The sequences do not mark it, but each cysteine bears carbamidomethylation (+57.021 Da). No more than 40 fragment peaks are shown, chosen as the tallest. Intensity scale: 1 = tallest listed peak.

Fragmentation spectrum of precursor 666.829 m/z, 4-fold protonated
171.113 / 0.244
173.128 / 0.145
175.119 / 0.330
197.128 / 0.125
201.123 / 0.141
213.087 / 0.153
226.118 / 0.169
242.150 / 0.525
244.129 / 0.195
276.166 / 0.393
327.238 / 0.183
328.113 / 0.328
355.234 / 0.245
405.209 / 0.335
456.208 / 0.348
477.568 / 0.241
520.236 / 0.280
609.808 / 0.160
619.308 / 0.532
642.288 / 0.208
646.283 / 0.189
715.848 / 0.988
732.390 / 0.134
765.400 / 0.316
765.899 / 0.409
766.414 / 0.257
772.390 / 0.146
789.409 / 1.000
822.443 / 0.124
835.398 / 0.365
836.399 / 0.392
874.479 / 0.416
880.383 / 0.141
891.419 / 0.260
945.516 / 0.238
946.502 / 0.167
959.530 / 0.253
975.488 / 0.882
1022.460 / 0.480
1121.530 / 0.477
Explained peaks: 175.119 y1 +R | 276.166 y2 +T | 405.209 y3 +E | 520.236 y4 +D | 619.308 y5 +V | 732.390 y6 +I | 789.409 y7 +G | 975.488 y8 +W | 609.808 y10^2 +DK | 715.848 y12^2 +PD | 477.568 y12^3 | 772.390 y13^2 +I | 242.150 b3 +AGI | 891.419 b9 | 1022.460 b10 +M | 1121.530 b11 +V | 836.399 b16-18^2 | 171.113 internal-GI | 173.128 internal-IS-28 | 201.123 internal-IS | 213.087 internal-PD | 244.129 internal-KD | 328.113 internal-PDD | 456.208 internal-PDDK | 642.288 internal-PDDKW
Proposed peptide: AGISFGKDDMVIPDDKWGIVDETR
Posterior probability: 0.99
Modified residues: none
Monoisotopic mass: 2663.2901 Da
Cleavages seen: 14 of 23
Organism: Ruegeria pomeroyi
Order not fixed by the main ion series: A1-I3, S4-D9, P13-D14, D15-K16

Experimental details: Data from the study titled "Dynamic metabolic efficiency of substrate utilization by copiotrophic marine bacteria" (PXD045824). Species listed for the study: Alteromonas macleodii and Ruegeria pomeroyi DSS-3. Sample conditions: strain: DSS-3; material: cells; medium: glucose + acetate. The sample was digested using trypsin. MS used: Orbitrap Fusion.